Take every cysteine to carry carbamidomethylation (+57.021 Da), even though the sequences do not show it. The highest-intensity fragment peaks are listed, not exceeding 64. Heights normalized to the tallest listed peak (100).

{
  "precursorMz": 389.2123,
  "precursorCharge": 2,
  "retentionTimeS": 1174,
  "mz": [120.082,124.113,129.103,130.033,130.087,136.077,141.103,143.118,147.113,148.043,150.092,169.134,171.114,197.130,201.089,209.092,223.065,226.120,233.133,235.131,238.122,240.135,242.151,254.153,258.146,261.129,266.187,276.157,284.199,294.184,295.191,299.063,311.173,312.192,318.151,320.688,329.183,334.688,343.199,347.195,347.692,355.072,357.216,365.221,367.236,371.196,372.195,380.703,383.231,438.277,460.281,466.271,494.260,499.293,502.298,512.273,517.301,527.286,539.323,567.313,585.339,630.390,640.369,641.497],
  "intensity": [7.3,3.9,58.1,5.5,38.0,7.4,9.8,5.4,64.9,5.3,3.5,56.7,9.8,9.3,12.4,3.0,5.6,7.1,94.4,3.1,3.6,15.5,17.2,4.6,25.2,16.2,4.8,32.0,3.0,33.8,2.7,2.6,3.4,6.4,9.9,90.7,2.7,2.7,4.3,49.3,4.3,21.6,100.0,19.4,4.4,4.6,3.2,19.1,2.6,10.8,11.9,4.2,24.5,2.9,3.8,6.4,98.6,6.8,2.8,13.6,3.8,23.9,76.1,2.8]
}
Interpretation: M(ox)LGLAEK (99%)
Calculated monoisotopic mass: 776.4102 Da | Backbone bonds with an ion: 6 of 6 | Neutral mass: 776.410 Da
Annotated peaks: y1-H2O+ 129.103; y1-NH3+ 130.087; LG-CO internal 143.118; y1+ 147.113; LG internal 171.114; b2-CH4SO+ 197.130; AE internal 201.089; a2+ 233.133; GLA internal 242.151; b3-CH4SO+ 254.153; y2-H2O+ 258.146; b2+ 261.129; y2+ 276.157; LGL internal 284.199; b3+ 318.151; y3-H2O+ 329.183; y3+ 347.195; precursor-CH4SO++ 357.216; b4-CH4SO+ 367.236; GLAE internal 371.196; precursor-NH3++ 380.703; b5-CH4SO+ 438.277; y4+ 460.281; y5-H2O+ 499.293; y5+ 517.301; y6+ 630.390

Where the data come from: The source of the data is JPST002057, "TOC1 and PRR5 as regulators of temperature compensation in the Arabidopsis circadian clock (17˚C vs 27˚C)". organism=Arabidopsis thaliana. For digestion, trypsin was used. Spectra were recorded on Orbitrap Exploris 480 using HCD fragmentation.